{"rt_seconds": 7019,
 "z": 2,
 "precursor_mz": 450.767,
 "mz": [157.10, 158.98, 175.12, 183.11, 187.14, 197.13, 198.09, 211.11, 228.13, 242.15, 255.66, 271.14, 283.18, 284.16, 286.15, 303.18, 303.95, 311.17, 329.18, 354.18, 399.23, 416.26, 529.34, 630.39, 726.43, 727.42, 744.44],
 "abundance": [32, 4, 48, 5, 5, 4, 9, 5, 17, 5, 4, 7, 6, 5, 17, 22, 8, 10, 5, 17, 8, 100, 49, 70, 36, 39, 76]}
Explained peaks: y1 +R = 175.12; y5 = 630.39; y6 +N = 744.44; b2 +GV = 157.10; b3 +N = 271.14; b4 +K = 399.23
Proposed peptides:
1. GVNKDVIR, 98%
Modified residues: none | Molecular formula: C38H69N13O12 | Monoisotopic mass: 899.5189 Da | Protein match: Ankyrin repeat domain-containing protein 46 (ANKRD46, Q86W74) | Organism: Homo sapiens | Precursor neutral mass: 899.519 Da

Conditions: Sample source (organism): Homo sapiens. Proteins were digested with trypsin. Which instrument? Q Exactive HF.